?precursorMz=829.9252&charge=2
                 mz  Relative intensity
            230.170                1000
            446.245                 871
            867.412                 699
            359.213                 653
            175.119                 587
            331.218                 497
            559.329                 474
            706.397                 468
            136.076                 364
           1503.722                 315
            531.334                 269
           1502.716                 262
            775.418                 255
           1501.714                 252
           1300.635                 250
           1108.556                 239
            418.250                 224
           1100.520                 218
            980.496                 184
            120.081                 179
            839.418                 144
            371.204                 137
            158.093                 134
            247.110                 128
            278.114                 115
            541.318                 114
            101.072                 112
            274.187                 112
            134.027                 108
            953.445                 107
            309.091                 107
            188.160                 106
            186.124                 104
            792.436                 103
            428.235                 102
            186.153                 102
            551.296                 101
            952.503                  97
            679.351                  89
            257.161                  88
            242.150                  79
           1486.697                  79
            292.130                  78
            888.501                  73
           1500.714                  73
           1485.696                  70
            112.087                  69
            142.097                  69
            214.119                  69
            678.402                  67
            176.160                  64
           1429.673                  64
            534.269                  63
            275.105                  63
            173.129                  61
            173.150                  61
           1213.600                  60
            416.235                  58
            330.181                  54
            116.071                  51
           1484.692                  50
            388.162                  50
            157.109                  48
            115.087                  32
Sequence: unassigned
Observed mass: 1657.836 Da

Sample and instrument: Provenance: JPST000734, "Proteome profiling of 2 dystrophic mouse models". Sample from Mus musculus. Recorded for this sample: strain: C57BL/6 background; material: tibialis anterior muscle; health: mixed: healthy and Duchenne muscular dystrophy models; time: 16 weeks of age; multiplexed genotypes: wild type, mdx, mdx52 (3 mice each); fraction: IEF fraction 24. Proteolytic enzyme: trypsin. Fragmentation was carried out by HCD, with Q Exactive as the instrument.